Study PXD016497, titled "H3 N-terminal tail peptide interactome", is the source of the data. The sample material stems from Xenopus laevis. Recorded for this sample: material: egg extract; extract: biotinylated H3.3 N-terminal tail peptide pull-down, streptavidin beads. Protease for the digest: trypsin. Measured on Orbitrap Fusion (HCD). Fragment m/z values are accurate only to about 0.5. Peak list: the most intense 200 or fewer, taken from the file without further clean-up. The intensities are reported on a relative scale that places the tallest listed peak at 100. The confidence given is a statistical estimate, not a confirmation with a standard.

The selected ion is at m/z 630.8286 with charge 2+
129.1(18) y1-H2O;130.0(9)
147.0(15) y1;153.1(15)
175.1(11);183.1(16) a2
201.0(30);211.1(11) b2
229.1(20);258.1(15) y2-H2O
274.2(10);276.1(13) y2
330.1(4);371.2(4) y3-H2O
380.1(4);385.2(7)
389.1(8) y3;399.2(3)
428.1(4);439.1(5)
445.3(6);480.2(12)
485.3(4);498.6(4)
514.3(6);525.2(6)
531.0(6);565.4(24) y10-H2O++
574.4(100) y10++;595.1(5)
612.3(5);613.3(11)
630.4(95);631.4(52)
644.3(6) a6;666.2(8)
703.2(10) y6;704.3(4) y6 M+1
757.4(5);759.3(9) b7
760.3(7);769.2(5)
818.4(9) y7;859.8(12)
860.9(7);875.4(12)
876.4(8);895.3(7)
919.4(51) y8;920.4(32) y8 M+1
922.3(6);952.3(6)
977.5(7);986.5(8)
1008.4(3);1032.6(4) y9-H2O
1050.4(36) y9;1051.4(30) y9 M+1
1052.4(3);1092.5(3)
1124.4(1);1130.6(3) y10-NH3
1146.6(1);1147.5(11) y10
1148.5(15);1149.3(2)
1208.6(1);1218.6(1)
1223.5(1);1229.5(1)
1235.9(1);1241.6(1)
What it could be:
1) IPMTDNSLIEK - 99%
Calculated monoisotopic mass: 1259.6431 Da
Precursor error: -0.4 ppm
Bond coverage: 9 of 10
Stretches of unproven order: N6-S7